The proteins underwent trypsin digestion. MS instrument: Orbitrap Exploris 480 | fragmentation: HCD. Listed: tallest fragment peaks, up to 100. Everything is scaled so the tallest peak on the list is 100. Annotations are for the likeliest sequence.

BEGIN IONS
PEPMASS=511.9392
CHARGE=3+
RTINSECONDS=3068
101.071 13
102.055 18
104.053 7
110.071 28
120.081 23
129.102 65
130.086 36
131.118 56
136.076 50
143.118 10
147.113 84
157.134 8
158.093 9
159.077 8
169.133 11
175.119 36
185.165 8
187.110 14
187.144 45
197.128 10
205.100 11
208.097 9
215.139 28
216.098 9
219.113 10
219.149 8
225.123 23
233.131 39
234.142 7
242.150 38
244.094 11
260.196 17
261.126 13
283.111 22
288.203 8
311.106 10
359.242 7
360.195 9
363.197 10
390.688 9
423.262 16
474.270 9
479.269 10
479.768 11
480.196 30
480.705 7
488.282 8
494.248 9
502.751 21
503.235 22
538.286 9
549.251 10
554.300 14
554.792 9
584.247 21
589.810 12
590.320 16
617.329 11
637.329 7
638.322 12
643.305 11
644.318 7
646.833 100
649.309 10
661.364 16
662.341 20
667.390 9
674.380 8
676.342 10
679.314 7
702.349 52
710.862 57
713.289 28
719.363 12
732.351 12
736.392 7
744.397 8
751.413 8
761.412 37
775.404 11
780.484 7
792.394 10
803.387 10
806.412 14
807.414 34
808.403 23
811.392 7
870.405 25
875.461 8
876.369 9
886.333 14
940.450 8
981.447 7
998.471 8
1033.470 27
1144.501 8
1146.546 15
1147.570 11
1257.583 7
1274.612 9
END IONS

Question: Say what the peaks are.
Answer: 101.071 (imm. Q) | 129.102 (y1-H2O) | 130.086 (y1-NH3) | 136.076 (imm. Y) | 147.113 (y1) | 225.123 (b2-NH3) | 242.150 (b2) | 260.196 (y2) | 423.262 (y3) | 538.286 (y4) | 589.810 (y10 2+) | 638.322 (y11-NH3 2+) | 646.833 (y11 2+) | 702.349 (y12-NH3 2+) | 710.862 (y12 2+) | 1257.583 (b11-NH3) | 1274.612 (b11)

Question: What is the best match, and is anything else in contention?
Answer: LQNAGIRQDDYIK
Match probability: 0.99